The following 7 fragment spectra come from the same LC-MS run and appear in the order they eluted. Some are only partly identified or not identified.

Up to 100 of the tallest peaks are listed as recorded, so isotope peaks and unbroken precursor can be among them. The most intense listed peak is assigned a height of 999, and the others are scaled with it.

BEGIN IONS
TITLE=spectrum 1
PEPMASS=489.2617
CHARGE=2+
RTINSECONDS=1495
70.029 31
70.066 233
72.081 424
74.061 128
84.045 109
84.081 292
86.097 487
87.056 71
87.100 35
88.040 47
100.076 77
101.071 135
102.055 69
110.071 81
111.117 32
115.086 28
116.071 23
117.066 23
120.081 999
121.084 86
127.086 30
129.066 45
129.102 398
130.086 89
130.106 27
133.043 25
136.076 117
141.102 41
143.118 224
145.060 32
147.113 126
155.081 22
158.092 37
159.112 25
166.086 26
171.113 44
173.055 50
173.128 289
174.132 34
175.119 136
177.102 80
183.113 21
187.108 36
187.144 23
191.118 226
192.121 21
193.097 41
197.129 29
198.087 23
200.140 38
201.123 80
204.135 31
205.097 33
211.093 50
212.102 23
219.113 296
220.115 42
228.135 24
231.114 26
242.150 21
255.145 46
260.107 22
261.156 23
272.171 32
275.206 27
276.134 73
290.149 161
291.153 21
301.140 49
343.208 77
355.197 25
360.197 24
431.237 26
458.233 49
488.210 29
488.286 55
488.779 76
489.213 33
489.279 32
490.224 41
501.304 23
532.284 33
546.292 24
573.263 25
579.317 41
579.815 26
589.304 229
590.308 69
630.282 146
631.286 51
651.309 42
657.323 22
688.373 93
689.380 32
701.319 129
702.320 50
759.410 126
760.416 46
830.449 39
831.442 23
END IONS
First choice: FAAVGTAGQR
Conf.: 0.99
Precursor neutral mass: 976.509 Da
Fragment assignments: immonium V at 72.081; immonium T at 74.061; immonium Q-NH3 at 84.045; immonium Q at 101.071; immonium F at 120.081; immonium F isotope at 121.084; y1-NH3 at 158.092; y1 at 175.119; a2 at 191.118; a2 isotope at 192.121; b2 at 219.113; b2 isotope at 220.115; AVG internal at 228.135; AAV internal at 242.150; b3 at 290.149; b3 isotope at 291.153; y3 at 360.197; y4 at 431.237; y5 at 532.284; y6 at 589.304; y6 isotope at 590.308; y7 at 688.373; y7 isotope at 689.380; y8 at 759.410; y8 isotope at 760.416; y9 at 830.449

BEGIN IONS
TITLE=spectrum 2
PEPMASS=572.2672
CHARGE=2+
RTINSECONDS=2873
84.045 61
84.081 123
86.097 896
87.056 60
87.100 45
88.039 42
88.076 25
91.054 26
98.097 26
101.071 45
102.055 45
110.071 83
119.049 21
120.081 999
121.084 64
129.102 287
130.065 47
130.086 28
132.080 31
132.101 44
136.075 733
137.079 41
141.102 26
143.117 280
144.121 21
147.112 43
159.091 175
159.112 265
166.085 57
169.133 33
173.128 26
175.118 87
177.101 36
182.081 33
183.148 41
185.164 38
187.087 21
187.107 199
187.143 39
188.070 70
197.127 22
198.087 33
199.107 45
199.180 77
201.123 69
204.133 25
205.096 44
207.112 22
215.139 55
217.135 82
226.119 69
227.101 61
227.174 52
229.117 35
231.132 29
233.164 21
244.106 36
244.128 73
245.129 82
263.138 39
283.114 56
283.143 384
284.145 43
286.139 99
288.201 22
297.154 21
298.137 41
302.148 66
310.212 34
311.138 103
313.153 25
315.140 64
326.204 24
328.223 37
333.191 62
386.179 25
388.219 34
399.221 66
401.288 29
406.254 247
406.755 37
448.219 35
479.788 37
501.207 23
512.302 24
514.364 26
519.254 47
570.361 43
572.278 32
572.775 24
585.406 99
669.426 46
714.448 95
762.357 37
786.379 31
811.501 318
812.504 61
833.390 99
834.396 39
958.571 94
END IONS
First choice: YFAGWADKW
Conf.: 0.80
Precursor neutral mass: 1142.520 Da
Fragment assignments: immonium K-NH3 at 84.081; immonium D at 88.039; immonium F at 120.081; immonium F isotope at 121.084; immonium Y at 136.075; immonium Y isotope at 137.079; immonium W at 159.091; y1-H2O at 187.087; y1 at 205.096; a2 at 283.143; a2 isotope at 284.145; b2 at 311.138; y2 at 333.191; AGWA internal at 386.179; y3 at 448.219; y4 at 519.254; y6 at 762.357; y7 at 833.390; y7 isotope at 834.396

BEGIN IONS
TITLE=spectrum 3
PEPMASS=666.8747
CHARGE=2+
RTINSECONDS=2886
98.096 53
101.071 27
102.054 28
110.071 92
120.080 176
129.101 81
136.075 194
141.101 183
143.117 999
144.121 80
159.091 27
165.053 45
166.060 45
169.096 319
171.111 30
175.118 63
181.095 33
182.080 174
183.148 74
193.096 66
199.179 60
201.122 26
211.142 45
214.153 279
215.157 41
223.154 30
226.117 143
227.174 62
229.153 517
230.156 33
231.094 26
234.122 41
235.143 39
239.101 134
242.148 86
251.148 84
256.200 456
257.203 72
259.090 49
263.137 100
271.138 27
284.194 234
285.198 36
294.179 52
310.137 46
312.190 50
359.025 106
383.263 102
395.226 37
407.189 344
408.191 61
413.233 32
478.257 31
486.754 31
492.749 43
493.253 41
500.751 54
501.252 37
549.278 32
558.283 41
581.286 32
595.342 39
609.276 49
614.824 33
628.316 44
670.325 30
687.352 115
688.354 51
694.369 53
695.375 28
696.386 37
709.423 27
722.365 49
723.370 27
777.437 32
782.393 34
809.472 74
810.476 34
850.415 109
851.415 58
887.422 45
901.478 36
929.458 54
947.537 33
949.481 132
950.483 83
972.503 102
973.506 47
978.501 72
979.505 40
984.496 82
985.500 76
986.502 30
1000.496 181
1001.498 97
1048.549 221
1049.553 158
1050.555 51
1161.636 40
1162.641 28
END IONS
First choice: LPTITTVTVPAGY
Conf.: 0.85
Precursor neutral mass: 1331.735 Da
Fragment assignments: immonium Y at 136.075; y1 at 182.080; a2 at 183.148; b2 at 211.142; y2 at 239.101; a3 at 284.194; a3 isotope at 285.198; b3-H2O at 294.179; y3 at 310.137; b3 at 312.190; y4 at 407.189; y4 isotope at 408.191; b8-H2O at 809.472; b8-H2O isotope at 810.476

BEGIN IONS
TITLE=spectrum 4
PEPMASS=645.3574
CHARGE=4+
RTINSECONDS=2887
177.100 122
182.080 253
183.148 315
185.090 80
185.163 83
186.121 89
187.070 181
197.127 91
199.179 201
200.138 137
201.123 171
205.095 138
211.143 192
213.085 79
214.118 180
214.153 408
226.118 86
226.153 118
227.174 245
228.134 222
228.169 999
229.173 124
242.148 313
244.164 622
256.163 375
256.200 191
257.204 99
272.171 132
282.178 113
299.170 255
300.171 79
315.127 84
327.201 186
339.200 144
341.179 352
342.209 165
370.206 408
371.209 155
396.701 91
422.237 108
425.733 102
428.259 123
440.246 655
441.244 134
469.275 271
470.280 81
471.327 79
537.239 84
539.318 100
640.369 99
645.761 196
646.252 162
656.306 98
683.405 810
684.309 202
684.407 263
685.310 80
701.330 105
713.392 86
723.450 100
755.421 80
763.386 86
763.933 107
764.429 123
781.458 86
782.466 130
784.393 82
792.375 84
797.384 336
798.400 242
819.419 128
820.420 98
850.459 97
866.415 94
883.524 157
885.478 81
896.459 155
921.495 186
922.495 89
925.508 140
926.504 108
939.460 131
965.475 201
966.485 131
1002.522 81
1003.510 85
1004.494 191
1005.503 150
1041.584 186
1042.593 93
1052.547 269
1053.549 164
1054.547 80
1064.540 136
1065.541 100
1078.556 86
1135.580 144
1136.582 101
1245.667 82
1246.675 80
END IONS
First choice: [+57.0215]-VVLNDGHFIPALGFGTTVPDKVPK
Conf.: 0.35
Precursor neutral mass: 2577.400 Da
Fragment assignments: y2-H2O at 226.153; a2 at 228.169; a2 isotope at 229.173; ALG internal at 242.148; y2 at 244.164; b2 at 256.163; IPA internal at 282.178; VLN internal at 327.201; PALG internal at 339.200; PDK internal at 341.179; y6^2+ at 342.209; b7^2+ at 396.701; VPDK internal at 440.246; y4 at 471.327; y6 at 683.405; y6 isotope at 684.407; y15-NH3^2+ at 755.421; y15^2+ at 763.933; y15^2+ isotope at 764.429; y7 at 782.466; y8 at 883.524; y17-NH3^2+ at 885.478; b8 at 939.460; y10 at 1041.584; y10 isotope at 1042.593; b9 at 1052.547; b9 isotope at 1053.549; b9 2nd isotope at 1054.547; y12 at 1245.667; y12 isotope at 1246.675

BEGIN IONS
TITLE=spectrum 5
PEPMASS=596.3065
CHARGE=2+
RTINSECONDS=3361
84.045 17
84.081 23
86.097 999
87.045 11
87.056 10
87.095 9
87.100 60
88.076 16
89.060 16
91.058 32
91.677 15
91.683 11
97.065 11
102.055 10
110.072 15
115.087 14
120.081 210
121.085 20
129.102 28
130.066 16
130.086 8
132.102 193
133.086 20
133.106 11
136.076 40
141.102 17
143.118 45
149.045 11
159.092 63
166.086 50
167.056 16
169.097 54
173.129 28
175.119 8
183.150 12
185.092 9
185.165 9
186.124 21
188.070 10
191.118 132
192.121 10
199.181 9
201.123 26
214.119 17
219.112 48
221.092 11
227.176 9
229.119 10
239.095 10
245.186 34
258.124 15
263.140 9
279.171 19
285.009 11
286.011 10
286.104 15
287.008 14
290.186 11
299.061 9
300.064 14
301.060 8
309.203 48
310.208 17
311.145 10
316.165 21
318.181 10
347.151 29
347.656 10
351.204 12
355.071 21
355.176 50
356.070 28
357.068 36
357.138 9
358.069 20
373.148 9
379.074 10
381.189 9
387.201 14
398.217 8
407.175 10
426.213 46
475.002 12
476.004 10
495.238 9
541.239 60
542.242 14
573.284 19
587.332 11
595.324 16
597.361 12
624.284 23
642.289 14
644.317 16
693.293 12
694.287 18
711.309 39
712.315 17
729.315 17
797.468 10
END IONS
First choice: AFPAWADTSIL
Conf.: 0.75
Precursor neutral mass: 1190.598 Da
Fragment assignments: immonium L/I at 86.097; immonium F at 120.081; immonium F isotope at 121.085; y1 at 132.102; y1 isotope at 133.106; PA-CO internal at 141.102; immonium W at 159.092; PA internal at 169.097; SI-CO internal at 173.129; a2 at 191.118; a2 isotope at 192.121; SI internal at 201.123; b2 at 219.112; y2-H2O at 227.176; y2 at 245.186; AW internal at 258.124; b3 at 316.165; PAW internal at 355.176; WAD internal at 373.148; b4 at 387.201; PAWA internal at 426.213; PAWAD internal at 541.239; PAWAD internal isotope at 542.242; b5 at 573.284; PAWADT internal at 642.289; b6 at 644.317

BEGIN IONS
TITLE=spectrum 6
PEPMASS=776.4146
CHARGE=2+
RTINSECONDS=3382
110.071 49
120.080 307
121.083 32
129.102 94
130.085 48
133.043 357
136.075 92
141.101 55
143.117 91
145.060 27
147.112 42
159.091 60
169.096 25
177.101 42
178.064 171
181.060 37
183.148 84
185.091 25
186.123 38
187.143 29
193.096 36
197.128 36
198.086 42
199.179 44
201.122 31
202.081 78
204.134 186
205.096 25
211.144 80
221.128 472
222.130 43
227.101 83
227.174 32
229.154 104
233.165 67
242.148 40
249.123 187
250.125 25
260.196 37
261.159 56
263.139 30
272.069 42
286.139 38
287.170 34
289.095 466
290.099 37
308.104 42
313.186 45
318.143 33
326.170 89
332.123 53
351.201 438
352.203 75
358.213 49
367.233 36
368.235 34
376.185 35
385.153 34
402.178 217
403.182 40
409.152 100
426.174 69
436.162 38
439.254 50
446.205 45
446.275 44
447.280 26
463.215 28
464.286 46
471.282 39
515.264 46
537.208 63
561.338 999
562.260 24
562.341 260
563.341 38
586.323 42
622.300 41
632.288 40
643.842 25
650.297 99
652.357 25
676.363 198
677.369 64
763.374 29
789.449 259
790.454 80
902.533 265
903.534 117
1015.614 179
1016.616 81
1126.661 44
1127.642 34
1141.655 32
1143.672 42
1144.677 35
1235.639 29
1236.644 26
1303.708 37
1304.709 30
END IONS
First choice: unknown
Precursor neutral mass: 1550.815 Da

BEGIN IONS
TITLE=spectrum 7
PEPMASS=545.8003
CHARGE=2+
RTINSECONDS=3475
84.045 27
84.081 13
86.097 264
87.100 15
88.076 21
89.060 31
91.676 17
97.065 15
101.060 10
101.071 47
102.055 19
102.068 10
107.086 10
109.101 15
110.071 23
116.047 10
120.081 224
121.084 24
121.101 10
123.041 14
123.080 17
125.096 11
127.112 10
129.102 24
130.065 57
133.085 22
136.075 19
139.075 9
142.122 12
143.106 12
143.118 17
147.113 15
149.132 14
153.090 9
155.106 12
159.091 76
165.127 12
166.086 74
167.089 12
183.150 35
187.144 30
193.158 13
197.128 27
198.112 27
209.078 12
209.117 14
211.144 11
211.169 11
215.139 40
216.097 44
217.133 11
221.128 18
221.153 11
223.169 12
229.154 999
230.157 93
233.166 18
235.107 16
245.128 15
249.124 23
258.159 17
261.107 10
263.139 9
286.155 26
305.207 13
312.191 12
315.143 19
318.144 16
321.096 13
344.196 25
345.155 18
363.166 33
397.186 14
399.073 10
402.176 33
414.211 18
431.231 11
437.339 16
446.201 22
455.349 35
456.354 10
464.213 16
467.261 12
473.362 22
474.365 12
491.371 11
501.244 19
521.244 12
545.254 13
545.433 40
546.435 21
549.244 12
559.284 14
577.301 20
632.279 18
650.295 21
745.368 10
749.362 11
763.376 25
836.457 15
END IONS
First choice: ITFSQWVPL
Conf.: 0.95
Precursor neutral mass: 1089.586 Da
Fragment assignments: immonium Q-NH3 at 84.045; immonium L/I at 86.097; immonium L/I isotope at 87.100; immonium Q at 101.071; immonium F at 120.081; immonium F isotope at 121.084; immonium W at 159.091; a2 at 187.144; b2-H2O at 197.128; y2-H2O at 211.144; b2 at 215.139; SQ internal at 216.097; TF-CO internal at 221.128; y2 at 229.154; y2 isotope at 230.157; FS internal at 235.107; TF internal at 249.124; WV-CO internal at 258.159; WV internal at 286.155; QW internal at 315.143; b3-H2O at 344.196; FSQ-H2O internal at 345.155; FSQ internal at 363.166; SQW internal at 402.176; QWV internal at 414.211; b4-H2O at 431.231; TFSQ internal at 464.213; SQWV internal at 501.244; FSQW internal at 549.244; b5-H2O at 559.284; b5 at 577.301; b6-H2O at 745.368; b6 at 763.376

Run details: Runs compare knockout and wild-type samples across two acquisition batches. The later batch pairs liver and lung samples from individual knockout and wild-type animals; the earlier batch splits samples into H and L groups. Recorded for this sample: material: liver. The proteins had been digested by trypsin. Fragmentation by HCD.